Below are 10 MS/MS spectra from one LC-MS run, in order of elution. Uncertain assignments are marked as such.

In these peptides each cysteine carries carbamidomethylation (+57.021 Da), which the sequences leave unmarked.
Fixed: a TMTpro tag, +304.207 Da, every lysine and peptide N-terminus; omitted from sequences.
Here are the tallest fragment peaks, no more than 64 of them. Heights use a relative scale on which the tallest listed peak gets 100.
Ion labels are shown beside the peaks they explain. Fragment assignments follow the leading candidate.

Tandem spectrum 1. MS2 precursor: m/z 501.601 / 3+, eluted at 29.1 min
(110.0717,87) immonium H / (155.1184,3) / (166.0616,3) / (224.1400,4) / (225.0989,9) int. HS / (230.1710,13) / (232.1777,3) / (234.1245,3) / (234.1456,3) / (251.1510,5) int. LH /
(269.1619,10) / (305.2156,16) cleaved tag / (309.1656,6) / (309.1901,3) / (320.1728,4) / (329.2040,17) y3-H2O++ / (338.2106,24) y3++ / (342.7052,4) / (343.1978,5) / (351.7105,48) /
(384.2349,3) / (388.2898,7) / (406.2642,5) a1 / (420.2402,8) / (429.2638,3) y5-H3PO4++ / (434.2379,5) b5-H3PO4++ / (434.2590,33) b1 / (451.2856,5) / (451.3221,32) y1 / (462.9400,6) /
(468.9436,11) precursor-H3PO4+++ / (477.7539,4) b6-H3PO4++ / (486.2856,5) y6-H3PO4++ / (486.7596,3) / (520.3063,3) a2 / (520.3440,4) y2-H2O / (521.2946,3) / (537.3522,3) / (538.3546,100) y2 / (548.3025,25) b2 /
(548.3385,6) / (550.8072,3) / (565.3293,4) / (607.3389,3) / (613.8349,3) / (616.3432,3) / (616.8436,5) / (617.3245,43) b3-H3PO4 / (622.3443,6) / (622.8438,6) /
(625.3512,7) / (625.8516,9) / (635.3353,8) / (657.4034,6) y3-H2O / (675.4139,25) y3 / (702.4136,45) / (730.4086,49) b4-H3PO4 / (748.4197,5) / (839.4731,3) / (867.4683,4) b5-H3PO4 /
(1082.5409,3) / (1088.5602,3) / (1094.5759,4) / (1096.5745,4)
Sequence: ENS(+79.97)LHSK (almost certain)

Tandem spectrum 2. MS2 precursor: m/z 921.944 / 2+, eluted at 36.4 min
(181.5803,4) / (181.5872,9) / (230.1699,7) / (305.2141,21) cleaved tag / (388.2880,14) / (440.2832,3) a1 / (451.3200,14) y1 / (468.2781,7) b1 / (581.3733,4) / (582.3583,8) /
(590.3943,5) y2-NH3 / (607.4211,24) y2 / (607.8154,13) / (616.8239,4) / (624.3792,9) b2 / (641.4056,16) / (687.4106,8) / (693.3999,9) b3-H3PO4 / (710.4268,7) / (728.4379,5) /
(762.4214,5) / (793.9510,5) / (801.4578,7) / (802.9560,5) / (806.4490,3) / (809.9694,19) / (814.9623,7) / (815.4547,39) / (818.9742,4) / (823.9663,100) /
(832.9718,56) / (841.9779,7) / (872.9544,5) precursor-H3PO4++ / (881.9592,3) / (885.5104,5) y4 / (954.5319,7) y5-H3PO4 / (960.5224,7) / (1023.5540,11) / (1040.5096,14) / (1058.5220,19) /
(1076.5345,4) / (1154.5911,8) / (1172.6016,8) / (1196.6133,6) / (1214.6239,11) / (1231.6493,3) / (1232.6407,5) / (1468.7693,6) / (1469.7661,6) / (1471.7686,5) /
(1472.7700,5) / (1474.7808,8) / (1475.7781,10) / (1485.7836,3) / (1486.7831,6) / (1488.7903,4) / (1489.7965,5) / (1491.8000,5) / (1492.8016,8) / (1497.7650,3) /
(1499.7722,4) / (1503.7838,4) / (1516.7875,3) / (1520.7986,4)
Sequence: YRS(+79.97)S(+79.97)YDRK (highly likely)

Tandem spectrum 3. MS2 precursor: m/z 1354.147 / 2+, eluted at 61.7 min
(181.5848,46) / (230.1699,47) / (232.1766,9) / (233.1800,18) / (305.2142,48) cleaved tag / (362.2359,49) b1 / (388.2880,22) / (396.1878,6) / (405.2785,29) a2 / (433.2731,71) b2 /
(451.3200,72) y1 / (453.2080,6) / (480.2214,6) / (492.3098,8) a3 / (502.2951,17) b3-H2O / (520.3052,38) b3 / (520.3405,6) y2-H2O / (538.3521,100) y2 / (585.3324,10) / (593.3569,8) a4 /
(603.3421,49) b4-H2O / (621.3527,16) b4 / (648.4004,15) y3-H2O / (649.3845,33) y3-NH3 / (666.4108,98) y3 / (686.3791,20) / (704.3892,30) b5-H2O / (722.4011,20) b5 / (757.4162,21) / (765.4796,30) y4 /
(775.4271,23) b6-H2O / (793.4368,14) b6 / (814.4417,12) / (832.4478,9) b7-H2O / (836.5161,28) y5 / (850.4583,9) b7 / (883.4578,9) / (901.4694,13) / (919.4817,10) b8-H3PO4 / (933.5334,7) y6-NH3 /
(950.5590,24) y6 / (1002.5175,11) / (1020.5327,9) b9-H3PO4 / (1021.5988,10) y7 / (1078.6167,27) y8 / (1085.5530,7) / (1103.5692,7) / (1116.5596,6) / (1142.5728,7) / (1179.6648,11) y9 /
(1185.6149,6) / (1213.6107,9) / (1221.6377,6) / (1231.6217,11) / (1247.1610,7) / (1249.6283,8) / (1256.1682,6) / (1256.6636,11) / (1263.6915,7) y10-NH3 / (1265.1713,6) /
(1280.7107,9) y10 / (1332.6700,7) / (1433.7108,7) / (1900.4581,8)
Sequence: GASTTAGS(+79.97)TT(+79.97)GATTGANAVQSK (about even) or GASTTAGST(+79.97)T(+79.97)GATTGANAVQSK (less likely) or GASTTAGS(+79.97)T(+79.97)TGATTGANAVQSK (less likely) or GASTTAGS(+79.97)TTGAT(+79.97)TGANAVQSK (less likely)
Same sequence; the site is what is uncertain.

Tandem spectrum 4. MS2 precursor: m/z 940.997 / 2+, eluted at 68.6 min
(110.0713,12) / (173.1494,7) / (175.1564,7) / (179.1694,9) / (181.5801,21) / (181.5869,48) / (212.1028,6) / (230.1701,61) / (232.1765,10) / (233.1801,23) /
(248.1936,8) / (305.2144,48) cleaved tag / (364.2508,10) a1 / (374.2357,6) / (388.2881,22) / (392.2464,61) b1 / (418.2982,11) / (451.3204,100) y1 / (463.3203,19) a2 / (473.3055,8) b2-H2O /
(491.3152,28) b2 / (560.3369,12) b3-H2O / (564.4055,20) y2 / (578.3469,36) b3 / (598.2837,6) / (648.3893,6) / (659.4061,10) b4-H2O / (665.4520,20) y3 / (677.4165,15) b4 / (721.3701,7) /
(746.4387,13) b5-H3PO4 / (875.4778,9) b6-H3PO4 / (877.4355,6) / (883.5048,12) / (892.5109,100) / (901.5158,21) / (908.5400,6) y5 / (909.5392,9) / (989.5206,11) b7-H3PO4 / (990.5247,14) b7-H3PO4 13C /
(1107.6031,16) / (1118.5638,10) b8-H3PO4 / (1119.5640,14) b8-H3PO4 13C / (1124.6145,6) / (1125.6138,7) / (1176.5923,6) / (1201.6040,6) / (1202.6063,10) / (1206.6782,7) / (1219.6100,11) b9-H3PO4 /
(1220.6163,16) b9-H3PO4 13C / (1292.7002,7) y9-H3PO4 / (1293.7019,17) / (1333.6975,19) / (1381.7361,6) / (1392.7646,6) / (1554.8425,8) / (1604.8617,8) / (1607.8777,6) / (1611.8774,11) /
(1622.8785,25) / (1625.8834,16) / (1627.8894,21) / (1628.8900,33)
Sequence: SVSVS(+79.97)ENETIK (almost certain)

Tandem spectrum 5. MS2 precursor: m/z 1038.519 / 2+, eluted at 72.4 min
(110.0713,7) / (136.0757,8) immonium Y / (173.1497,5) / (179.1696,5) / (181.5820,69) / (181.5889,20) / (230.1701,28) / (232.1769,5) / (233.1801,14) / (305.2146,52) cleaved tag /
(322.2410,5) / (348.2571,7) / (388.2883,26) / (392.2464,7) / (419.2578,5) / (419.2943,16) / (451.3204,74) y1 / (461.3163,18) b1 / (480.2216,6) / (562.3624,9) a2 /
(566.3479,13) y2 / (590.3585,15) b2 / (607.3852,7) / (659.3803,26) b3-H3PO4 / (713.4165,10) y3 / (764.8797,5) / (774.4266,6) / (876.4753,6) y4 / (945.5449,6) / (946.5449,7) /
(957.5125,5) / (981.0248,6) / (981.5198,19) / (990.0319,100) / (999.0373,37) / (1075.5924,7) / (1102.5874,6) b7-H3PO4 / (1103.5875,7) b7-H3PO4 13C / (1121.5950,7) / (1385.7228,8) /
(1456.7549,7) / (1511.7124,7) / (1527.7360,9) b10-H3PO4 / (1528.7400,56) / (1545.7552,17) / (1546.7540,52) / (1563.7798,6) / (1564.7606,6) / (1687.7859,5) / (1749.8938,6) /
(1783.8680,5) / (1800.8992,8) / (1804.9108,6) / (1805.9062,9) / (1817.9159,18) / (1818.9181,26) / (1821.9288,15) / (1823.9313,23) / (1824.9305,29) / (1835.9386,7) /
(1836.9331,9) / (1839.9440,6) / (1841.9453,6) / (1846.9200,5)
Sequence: RES(+79.97)NSIEYFDK (more likely than not) or RESNS(+79.97)IEYFDK (less likely)
Same sequence; the site is what is uncertain.

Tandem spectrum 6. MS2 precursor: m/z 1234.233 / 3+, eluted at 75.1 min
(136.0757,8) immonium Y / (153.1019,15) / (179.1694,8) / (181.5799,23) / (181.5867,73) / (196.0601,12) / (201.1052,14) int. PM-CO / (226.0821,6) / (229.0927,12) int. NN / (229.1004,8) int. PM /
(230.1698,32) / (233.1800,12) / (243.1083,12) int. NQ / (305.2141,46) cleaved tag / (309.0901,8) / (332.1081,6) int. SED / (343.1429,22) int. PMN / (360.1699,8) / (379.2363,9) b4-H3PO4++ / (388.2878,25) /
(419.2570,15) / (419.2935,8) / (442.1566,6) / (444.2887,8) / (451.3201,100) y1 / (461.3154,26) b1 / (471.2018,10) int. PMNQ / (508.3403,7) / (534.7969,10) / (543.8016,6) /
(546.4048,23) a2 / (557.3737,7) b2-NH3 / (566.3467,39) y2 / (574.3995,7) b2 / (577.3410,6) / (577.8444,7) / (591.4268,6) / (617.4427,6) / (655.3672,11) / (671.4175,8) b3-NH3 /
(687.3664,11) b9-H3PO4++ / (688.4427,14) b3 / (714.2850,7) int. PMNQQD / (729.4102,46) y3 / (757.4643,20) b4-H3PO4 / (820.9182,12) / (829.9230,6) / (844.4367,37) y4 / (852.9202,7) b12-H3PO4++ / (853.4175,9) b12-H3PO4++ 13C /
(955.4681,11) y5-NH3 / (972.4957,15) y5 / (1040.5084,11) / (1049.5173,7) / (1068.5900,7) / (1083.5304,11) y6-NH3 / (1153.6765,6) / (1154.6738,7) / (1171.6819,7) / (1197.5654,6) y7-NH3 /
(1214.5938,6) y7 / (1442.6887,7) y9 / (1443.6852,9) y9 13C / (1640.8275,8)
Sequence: RINS(+79.97)M(+15.99)NNLQSEDLNNDPMNQQDYDK (almost certain)

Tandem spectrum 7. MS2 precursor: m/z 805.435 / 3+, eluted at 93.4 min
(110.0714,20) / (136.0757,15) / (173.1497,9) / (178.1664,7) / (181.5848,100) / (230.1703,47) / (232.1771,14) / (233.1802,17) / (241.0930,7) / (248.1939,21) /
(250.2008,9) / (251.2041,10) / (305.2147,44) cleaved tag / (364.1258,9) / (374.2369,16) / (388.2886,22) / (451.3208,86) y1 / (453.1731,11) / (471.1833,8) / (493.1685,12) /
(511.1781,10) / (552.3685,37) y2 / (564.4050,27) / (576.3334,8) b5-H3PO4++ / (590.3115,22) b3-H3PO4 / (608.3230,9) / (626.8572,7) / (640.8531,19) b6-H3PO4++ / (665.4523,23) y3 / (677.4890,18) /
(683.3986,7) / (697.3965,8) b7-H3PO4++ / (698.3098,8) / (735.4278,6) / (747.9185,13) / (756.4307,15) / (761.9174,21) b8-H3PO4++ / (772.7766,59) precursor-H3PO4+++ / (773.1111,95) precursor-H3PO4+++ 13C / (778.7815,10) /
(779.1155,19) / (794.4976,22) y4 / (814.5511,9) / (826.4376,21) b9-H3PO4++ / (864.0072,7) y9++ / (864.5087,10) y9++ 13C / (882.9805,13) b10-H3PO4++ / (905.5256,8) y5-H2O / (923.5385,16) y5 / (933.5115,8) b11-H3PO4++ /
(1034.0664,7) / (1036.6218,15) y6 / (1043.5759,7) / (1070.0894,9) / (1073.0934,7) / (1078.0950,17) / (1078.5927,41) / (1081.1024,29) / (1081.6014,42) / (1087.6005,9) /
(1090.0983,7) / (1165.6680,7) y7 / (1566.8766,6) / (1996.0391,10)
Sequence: S(+79.97)TDKEEIEELTK (highly likely)

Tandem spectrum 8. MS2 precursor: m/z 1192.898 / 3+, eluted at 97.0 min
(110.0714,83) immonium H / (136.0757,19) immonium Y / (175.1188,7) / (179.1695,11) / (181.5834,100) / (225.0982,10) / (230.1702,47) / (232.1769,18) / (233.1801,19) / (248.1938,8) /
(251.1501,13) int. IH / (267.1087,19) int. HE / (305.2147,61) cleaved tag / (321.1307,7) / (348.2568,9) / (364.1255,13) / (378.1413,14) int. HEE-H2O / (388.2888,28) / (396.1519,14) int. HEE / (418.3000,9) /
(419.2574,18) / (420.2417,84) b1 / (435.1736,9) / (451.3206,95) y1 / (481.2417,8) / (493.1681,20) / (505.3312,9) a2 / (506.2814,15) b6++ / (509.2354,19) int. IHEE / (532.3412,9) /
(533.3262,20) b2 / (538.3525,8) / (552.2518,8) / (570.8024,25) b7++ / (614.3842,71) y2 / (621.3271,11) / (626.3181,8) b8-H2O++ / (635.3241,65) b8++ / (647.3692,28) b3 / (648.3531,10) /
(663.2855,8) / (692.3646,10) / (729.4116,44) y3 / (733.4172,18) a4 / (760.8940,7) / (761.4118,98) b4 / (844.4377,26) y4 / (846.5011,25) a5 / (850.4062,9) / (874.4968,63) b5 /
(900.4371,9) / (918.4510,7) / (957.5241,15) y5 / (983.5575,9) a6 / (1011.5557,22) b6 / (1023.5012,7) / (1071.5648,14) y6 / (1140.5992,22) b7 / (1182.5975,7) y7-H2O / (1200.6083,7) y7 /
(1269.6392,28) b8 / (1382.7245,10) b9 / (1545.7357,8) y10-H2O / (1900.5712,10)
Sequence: DINNIHEEIHS(+79.97)NNVESFENLDDYK (about even) or DINNIHEEIHSNNVES(+79.97)FENLDDYK (less likely)
Same sequence; the site is what is uncertain.

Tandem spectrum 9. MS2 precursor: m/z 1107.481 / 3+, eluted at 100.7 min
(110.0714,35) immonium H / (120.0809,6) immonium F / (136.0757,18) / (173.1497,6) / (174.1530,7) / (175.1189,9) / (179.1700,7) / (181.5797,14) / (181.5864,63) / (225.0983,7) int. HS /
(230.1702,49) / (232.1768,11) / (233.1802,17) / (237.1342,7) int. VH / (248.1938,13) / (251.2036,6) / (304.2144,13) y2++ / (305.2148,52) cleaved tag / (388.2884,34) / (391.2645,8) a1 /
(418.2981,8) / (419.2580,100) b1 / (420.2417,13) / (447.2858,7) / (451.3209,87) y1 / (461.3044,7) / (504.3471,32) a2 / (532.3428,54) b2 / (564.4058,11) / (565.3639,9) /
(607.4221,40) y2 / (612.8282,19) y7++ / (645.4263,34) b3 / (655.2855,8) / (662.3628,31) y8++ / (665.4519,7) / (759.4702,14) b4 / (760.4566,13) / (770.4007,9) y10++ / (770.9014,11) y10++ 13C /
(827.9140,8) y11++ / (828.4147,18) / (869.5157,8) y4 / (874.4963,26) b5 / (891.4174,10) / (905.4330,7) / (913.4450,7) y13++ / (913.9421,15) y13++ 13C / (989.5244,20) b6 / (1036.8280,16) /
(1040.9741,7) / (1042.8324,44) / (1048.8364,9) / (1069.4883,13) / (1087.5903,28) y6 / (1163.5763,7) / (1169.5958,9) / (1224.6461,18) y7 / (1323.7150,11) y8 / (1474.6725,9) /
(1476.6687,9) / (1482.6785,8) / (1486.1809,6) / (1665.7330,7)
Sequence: NILNDDGS(+79.97)S(+79.97)DGNDTDVHSMFDRK (almost certain)

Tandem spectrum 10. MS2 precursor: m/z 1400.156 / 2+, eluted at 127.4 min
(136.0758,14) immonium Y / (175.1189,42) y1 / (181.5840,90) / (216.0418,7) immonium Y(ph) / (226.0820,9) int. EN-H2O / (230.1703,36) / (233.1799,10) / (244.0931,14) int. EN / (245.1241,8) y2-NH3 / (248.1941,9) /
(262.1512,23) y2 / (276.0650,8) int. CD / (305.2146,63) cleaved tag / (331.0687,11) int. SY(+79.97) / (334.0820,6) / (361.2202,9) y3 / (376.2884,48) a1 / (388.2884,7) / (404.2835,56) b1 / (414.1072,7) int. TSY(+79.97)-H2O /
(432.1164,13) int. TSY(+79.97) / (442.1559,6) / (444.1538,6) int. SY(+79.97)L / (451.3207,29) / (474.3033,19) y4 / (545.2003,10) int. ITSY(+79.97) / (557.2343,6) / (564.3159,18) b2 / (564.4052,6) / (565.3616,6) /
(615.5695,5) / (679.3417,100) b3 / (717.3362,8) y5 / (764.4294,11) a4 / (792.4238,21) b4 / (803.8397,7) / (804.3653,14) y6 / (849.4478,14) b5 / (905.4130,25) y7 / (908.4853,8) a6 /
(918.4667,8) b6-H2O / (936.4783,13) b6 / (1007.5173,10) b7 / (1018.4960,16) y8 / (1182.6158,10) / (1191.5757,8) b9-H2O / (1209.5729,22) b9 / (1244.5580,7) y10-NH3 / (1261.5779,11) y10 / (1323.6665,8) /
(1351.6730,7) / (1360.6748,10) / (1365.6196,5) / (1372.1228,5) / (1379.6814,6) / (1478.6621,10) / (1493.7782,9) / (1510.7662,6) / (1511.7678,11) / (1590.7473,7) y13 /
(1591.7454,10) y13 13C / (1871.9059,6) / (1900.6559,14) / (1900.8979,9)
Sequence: VCDLGSASDISENEITSY(+79.97)LVSR (almost certain)

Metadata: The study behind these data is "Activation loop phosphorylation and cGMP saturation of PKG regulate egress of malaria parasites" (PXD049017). Taxon: Plasmodium falciparum 3D7. Digestion enzyme: trypsin. The instrument in this experiment was Orbitrap Eclipse; ions were fragmented by HCD.